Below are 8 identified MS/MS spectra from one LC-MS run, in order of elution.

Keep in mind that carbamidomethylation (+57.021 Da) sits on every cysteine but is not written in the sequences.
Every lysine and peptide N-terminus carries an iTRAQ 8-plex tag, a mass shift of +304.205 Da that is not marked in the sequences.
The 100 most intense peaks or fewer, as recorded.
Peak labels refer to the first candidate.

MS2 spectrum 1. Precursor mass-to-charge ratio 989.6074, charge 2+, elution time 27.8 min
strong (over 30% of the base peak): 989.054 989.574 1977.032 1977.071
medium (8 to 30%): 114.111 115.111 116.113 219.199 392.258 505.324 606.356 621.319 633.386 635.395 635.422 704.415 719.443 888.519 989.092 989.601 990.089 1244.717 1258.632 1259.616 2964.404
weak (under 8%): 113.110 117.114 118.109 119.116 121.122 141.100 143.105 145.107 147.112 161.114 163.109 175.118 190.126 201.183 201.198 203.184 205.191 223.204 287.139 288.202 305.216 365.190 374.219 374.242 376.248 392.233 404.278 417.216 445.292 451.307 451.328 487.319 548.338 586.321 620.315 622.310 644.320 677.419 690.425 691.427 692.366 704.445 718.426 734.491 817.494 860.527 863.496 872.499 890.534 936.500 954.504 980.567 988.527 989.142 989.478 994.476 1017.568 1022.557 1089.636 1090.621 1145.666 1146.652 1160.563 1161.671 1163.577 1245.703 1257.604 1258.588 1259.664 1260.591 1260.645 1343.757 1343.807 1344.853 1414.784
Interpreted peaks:
113.110,reporter
114.111,reporter
115.111,reporter
116.113,reporter
117.114,reporter
118.109,reporter
119.116,reporter
121.122,reporter
451.307,y1
487.319,b2-H2O
505.324,b2
633.386,b3
635.395,y3
704.415,b4
817.494,b5
980.567,parent-H2O++
1017.568,b7
1090.621,y8
1145.666,b9
1161.671,y9
1244.717,b10
1343.807,b11
Possible identities:
  SIQALAEAGVVPSK - 0.90
Molecular formula: C74[13C]14H152N22[15N]2O26
Bond coverage: 10 of 13

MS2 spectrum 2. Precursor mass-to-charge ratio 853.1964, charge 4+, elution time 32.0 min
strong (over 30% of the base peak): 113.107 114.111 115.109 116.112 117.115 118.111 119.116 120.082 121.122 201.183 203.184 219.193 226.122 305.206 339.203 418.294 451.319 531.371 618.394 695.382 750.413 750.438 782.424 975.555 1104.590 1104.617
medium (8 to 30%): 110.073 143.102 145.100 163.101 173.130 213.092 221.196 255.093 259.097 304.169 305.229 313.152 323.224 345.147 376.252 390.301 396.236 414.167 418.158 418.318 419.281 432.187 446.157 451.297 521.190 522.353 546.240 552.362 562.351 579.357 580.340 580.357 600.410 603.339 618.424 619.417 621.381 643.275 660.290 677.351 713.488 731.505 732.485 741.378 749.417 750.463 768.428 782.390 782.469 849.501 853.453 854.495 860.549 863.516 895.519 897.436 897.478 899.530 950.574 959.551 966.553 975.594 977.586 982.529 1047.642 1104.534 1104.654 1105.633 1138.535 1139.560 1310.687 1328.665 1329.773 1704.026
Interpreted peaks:
113.107,reporter
114.111,reporter
115.109,reporter
116.112,reporter
117.115,reporter
118.111,reporter
119.116,reporter
121.122,reporter
313.152,internal PQS
390.301,a1
418.158,internal SNTD
418.294,b1
451.319,y1
531.371,b2
562.351,y2-H2O
580.357,y2
600.410,b3-H2O
603.339,y8-H2O++
618.424,b3
695.382,y3
713.488,b4-H2O
731.505,b4
782.424,y4
860.549,b5
895.519,y5
975.555,b6
982.529,y6
1104.617,b7
1310.687,y9
Possible identities:
  LISIEDEPQPQSNTDQSLQSLSDEK - 0.99
Molecular formula: C130[13C]14H237N37[15N]2O55
Bond coverage: 14 of 24

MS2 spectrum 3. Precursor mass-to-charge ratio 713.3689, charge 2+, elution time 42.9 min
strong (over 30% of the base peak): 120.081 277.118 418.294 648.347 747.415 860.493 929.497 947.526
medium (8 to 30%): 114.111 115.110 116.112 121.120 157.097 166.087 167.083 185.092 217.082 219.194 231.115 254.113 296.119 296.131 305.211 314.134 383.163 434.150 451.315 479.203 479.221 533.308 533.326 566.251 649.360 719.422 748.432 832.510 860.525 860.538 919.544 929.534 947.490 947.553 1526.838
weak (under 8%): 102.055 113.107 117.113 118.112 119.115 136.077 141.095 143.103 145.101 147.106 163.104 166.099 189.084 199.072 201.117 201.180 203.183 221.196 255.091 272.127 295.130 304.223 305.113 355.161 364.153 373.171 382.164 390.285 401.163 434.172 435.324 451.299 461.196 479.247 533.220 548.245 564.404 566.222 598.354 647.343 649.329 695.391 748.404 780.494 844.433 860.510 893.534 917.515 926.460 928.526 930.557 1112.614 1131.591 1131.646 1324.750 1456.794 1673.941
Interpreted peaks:
102.055,immonium E
113.107,reporter
114.111,reporter
115.110,reporter
116.112,reporter
117.113,reporter
118.112,reporter
119.115,reporter
121.120,reporter
166.087,y1
254.113,internal SPS-H2O
272.127,internal SPS
277.118,y2-H2O
295.130,y2
314.134,internal PSE
364.153,y3-H2O
382.164,y3
418.294,b1
461.196,y4-H2O
479.221,y4
533.326,b2
548.245,y5-H2O
566.251,y5
648.347,b3
747.415,b4
832.510,a5
860.510,b5
919.544,a6
929.534,b6-H2O
947.526,b6
1131.646,b8
Possible identities:
  IDDVISPSEF - 0.99
Molecular formula: C57[13C]7H100N13[15N]O22
Bond coverage: 9 of 9

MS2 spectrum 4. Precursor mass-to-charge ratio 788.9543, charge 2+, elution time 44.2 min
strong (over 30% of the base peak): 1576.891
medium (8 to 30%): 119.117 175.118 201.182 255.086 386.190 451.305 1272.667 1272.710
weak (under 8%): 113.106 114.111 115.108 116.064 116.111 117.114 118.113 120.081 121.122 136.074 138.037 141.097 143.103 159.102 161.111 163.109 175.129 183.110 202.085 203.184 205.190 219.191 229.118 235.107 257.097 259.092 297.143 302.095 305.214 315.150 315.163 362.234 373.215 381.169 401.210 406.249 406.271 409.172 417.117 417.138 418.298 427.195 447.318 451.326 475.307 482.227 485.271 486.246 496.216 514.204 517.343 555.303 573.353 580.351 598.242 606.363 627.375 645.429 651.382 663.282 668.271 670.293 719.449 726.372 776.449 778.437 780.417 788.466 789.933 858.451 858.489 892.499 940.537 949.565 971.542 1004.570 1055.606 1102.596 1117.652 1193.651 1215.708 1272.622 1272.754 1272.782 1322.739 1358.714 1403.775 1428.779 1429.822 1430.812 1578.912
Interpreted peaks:
113.106,reporter
114.111,reporter
115.108,reporter
116.111,reporter
117.114,reporter
118.113,reporter
119.117,reporter
121.122,reporter
175.118,y1
362.234,b1
447.318,a2
475.307,b2
606.363,b3
719.449,b4
776.449,b5
858.451,y8
971.542,y9
1004.570,b7
1102.596,y10
1117.652,b8
1576.891,parent
Possible identities:
  GLMLGVELVADR - 0.90
Molecular formula: C62[13C]7H121N18[15N]O20S
Bond coverage: 8 of 11

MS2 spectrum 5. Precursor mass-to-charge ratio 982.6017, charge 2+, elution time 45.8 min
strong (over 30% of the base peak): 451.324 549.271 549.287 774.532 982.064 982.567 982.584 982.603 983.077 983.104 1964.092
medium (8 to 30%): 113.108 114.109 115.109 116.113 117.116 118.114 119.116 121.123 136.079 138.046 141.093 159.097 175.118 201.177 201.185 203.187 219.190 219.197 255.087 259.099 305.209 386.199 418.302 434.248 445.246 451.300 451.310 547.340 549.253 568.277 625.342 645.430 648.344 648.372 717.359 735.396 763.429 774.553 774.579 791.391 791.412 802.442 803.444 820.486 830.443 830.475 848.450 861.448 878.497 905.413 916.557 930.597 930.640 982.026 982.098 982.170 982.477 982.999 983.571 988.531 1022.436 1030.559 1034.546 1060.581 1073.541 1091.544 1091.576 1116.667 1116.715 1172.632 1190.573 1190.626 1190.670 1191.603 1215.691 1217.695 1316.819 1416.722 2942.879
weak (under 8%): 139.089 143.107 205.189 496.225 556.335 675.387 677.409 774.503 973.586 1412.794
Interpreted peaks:
113.108,reporter
114.109,reporter
115.109,reporter
116.113,reporter
117.116,reporter
118.114,reporter
119.116,reporter
434.248,b1
451.324,y1
549.287,b2
648.344,b3
717.359,b4-H2O
735.396,b4
774.532,y4
830.443,b5-H2O
930.640,y6
973.586,parent-H2O++
1034.546,b6
1073.541,b7-H2O
1091.576,b7
1116.715,y7
1172.632,b8-H2O
1190.626,b8
1316.819,y9
Possible identities:
  EDVSIWGVPLLK - 0.99
Molecular formula: C78[13C]14H150N20[15N]2O24
Bond coverage: 9 of 11

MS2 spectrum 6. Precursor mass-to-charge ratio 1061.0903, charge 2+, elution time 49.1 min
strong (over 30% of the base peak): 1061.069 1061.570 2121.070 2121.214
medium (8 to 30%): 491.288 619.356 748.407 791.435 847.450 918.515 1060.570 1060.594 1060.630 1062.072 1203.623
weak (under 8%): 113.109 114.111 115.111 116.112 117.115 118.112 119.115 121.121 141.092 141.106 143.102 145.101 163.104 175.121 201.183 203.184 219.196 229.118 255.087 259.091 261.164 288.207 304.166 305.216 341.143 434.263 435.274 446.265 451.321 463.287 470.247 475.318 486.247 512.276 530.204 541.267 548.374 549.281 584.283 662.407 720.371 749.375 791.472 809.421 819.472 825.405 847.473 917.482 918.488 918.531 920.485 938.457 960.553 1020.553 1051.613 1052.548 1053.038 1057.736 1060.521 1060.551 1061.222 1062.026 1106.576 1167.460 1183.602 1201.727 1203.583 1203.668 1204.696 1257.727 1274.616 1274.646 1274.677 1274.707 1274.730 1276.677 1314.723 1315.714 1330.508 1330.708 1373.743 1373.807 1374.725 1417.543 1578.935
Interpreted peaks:
113.109,reporter
114.111,reporter
115.111,reporter
116.112,reporter
117.115,reporter
118.112,reporter
119.115,reporter
121.121,reporter
175.121,y1
288.207,y2
305.216,whole tag
435.274,y3
491.288,b1
619.356,b2
662.407,y5
748.407,b3
791.435,y6
819.472,a4
847.450,b4
918.488,b5
1052.548,parent-NH3++
1061.069,parent++
1061.570,parent++ isotope
1062.072,parent++ 2nd isotope
1106.576,y9
1203.623,y10
1274.677,y11
1330.708,b9
1373.743,y12
Possible identities:
  WQEVAPSIDENLFIR - 0.99
Molecular formula: C90[13C]7H149N24[15N]O28
Bond coverage: 11 of 14

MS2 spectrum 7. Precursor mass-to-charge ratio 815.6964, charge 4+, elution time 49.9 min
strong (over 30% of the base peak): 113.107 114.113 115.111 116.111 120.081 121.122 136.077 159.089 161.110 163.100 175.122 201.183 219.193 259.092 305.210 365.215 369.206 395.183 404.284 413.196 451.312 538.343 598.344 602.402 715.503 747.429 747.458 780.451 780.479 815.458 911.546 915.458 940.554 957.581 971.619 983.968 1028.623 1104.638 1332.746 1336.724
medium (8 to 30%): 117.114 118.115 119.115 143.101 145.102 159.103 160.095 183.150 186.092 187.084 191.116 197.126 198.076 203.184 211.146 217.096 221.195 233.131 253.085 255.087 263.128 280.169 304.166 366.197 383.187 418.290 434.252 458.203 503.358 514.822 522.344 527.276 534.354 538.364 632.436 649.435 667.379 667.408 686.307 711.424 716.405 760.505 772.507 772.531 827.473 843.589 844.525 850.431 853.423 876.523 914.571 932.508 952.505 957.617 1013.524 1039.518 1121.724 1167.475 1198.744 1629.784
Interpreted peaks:
113.107,reporter
114.113,reporter
115.111,reporter
116.111,reporter
117.114,reporter
118.115,reporter
119.115,reporter
121.122,reporter
136.077,immonium Y
305.210,whole tag
451.312,y1
538.343,y2
632.436,b3
747.458,b4
780.479,y4
957.581,b6
1104.638,b7
1332.746,b9
1336.724,y10
Possible identities:
  TLLDPLFNNVTYVEPGESSVIESK - 0.90
Molecular formula: C133[13C]14H235N33[15N]2O47
Bond coverage: 9 of 23

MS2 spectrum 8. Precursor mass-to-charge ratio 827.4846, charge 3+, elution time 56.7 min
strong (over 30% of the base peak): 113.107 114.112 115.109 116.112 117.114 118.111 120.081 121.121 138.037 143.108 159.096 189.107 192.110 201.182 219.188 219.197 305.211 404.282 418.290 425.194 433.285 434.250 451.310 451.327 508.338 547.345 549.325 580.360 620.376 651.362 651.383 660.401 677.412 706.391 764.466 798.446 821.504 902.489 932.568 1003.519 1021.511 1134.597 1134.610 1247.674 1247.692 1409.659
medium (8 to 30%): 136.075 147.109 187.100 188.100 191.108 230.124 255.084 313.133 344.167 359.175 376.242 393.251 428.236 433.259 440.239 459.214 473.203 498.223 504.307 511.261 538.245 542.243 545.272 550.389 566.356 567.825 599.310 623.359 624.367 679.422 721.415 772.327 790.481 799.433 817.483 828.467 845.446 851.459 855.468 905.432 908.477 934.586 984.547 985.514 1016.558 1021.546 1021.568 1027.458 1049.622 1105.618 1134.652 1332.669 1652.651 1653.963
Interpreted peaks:
113.107,reporter
114.112,reporter
115.109,reporter
116.112,reporter
117.114,reporter
118.111,reporter
121.121,reporter
305.211,whole tag
418.290,b1
451.310,y1
580.360,y2
620.376,b3
721.415,b4
764.466,y4
821.504,y5
934.586,y6
1003.519,b7-H2O
1021.546,b7
1049.622,y7
1134.610,b8
1247.692,b9
Possible identities:
  LMATEGNLILADIGLAEK - 0.99
Molecular formula: C96[13C]14H190N26[15N]2O33S
Bond coverage: 12 of 17

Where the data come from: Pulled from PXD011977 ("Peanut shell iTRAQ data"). The biological material was derived from Arachis hypogaea. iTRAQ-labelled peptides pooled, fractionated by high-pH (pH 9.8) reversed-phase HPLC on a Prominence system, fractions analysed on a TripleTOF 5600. Experimental condition: run type: fraction series; material: shell; extract: high-pH reversed-phase peptide fraction; itraq channels: mixed treatment conditions. The peptides result from digestion with trypsin. MS/MS acquired on TripleTOF 5600.